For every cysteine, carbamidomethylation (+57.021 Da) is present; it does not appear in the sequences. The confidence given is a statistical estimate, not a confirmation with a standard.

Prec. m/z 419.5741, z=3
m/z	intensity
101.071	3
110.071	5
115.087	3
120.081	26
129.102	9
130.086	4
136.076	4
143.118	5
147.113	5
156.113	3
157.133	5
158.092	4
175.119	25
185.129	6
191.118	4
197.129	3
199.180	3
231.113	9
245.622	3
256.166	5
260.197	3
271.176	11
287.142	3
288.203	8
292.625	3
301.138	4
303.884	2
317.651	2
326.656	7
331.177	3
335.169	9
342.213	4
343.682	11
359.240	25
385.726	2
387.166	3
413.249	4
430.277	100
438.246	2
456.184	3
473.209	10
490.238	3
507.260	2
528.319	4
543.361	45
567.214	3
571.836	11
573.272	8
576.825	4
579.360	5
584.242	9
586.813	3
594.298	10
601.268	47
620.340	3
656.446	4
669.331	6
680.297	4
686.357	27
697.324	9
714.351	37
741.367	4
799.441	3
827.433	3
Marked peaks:
175.119,y1 +R
288.203,y2 +I
359.240,y3 +A
430.277,y4 +A
543.361,y5 +L
656.446,y6 +L
528.319,y9++ +RDQ
571.836,y10++ +S
473.209,b4
601.268,b5 +Q
301.138,b5++
714.351,b6 +L
827.433,b7 +L
158.092,y1-NH3
271.176,y2-NH3
342.213,y3-NH3
413.249,y4-NH3
456.184,b4-NH3
584.242,b5-NH3
292.625,b5-NH3++
697.324,b6-NH3
573.272,a5
686.357,a6
799.441,a7
157.133,internal LA-CO
185.129,internal LA
256.166,internal LAA
101.071,Imm-Q
Best match: NSRDQLLAAIR
ID confidence: very strong
Modified residues: none | Theoretical neutral mass: 1255.6997 Da | Precursor mass error: +0.6 ppm | Explained intensity: 70% | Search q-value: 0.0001 | Order not fixed by the main ion series: R3-D4

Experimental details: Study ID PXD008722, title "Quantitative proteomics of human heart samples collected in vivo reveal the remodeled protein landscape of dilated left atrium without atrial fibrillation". Biological source: Homo sapiens. Sample conditions: material: right atrium biopsy; clinical group: mitral valve regurgitation; fraction: 5. The protease used was trypsin. Recorded with HCD fragmentation (instrument: Q Exactive).